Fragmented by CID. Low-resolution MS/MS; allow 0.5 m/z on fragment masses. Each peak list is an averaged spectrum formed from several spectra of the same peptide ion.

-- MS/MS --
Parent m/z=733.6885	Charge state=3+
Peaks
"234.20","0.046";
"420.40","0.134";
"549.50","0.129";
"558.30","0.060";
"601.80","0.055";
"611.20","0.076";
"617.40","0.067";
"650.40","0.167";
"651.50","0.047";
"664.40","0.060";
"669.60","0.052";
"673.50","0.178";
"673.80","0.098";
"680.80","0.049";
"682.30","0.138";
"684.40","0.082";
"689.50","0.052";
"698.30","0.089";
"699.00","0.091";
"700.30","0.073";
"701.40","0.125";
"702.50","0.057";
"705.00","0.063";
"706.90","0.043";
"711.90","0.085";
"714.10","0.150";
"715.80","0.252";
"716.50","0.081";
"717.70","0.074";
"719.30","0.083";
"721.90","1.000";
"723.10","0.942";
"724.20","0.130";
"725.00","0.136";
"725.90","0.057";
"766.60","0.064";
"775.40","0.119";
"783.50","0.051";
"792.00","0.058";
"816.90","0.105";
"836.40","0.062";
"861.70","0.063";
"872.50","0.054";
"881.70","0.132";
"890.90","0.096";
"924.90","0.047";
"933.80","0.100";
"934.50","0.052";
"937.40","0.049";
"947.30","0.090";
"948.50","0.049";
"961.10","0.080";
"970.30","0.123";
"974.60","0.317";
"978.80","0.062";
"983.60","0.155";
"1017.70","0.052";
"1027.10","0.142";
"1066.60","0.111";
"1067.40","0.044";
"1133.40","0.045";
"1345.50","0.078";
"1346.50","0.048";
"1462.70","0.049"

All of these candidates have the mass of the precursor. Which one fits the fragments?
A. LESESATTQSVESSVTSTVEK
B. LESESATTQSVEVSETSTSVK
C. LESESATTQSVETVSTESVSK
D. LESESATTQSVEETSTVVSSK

Answer: C, LESESATTQSVETVSTESVSK.

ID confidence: 99%
Assigned peaks: y(2) 234.20, y(4) 420.40, y(5) 549.50, b(11)-H2O²⁺ 558.30, b(6) 617.40, y(6) 650.40, y(6) isotope 651.50, b(13)-H2O²⁺ 673.50, b(7)-H2O 700.30, y(7)-H2O 719.30, b(15)-H2O²⁺ 766.60, b(15)²⁺ 775.40, y(15)²⁺ 792.00, b(16)-H2O²⁺ 816.90, y(8) 836.40, b(17)-H2O²⁺ 881.70, b(17)²⁺ 890.90, b(18)²⁺ 933.80, y(9) 937.40, b(9) 947.30, y(19)-H2O²⁺ 970.30, b(19)-H2O²⁺ 974.60, b(19)²⁺ 983.60, b(20)²⁺ 1027.10, y(10) 1066.60, y(10) isotope 1067.40, b(11) 1133.40, b(14) 1462.70